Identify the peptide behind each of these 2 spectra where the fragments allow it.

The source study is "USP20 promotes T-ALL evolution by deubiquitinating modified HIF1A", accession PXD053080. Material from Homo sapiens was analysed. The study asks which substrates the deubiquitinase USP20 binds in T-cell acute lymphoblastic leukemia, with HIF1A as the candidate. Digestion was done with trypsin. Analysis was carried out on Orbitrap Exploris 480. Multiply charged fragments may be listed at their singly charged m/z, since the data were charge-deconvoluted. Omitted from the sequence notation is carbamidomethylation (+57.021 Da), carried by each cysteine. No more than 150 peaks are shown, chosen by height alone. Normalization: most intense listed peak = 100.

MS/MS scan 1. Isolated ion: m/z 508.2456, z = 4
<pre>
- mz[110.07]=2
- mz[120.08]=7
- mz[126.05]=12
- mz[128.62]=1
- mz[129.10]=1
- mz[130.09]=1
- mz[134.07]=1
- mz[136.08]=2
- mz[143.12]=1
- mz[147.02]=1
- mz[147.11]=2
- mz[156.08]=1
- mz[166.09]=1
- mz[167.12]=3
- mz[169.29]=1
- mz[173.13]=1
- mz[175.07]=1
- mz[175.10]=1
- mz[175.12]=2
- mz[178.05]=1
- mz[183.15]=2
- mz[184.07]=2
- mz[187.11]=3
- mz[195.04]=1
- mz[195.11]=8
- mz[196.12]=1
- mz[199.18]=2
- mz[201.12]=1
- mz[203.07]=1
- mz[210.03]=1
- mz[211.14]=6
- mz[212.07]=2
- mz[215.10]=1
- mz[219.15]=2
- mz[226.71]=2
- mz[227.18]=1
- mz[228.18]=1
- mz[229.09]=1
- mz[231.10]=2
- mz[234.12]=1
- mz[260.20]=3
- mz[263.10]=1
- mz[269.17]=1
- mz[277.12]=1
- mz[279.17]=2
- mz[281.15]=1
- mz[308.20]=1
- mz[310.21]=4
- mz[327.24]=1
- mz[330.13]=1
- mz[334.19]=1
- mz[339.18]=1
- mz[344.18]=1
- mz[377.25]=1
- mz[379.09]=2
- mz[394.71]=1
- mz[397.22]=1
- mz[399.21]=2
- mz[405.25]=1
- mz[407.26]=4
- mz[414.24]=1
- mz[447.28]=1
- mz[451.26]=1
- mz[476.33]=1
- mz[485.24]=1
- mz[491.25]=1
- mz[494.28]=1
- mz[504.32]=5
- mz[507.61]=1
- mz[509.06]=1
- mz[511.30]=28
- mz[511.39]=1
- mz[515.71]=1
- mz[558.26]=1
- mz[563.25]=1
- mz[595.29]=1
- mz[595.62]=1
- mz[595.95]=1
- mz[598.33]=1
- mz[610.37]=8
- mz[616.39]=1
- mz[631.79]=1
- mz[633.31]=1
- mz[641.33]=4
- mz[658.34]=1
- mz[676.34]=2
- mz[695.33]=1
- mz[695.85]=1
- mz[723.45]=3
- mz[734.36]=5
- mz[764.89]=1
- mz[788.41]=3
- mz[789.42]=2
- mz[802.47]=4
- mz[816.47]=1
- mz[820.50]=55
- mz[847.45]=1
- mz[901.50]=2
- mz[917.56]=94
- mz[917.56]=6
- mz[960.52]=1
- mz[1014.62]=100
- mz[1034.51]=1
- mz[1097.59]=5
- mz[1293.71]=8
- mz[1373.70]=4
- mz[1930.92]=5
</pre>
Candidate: VFDEHKEEDLFELSHR 90%
Calculated monoisotopic mass: 2028.9541 Da | Precursor mass error: -0.4 ppm | Species: Homo sapiens | Stretches of unproven order: D3-D9, E12-L13, S14-H15
Ion assignments: imm. F at 120.08 | y_15 at 1930.92 | y_5 at 641.33 | y_6 at 788.41 | y_3 at 399.21 | imm. H at 110.07 | y_1 at 175.12 | y_7 at 901.50 | a_2 at 219.15 | y_7²⁺ at 451.26 | y_6²⁺ at 394.71 | y_4-H2O at 494.28 | y_14³⁺ at 595.29 | b_11²⁺ at 695.33

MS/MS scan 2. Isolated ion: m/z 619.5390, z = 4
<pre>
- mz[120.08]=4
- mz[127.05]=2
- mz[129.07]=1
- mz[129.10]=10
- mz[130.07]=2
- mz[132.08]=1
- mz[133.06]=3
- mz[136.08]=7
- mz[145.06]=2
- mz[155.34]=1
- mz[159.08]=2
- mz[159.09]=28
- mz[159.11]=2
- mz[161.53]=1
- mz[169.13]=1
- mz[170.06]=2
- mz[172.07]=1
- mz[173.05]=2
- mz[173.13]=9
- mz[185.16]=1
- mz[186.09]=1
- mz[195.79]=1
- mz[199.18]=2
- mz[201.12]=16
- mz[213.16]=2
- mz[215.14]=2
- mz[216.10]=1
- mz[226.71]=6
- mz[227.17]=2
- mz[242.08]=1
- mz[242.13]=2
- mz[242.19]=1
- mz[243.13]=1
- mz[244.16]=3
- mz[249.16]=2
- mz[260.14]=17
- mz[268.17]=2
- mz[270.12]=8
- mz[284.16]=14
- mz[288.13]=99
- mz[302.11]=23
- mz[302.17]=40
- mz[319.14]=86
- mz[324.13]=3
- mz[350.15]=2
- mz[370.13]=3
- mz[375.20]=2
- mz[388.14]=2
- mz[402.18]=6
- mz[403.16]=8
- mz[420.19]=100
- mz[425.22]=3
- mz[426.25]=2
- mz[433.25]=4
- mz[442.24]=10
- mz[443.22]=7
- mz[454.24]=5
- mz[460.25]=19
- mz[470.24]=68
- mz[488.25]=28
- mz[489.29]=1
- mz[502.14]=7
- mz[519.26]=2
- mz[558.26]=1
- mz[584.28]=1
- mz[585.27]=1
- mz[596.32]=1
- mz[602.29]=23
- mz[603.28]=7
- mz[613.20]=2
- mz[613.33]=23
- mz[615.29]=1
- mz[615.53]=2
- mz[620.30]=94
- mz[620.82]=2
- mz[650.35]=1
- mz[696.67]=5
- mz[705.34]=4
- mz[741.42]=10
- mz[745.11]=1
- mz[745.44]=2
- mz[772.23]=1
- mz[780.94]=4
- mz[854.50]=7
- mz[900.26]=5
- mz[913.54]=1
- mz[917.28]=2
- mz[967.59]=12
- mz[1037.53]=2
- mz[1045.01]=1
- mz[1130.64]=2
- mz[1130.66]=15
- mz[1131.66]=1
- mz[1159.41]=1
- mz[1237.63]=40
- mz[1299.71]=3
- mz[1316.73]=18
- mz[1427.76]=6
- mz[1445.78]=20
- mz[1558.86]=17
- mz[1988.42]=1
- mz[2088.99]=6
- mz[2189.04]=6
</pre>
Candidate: unassigned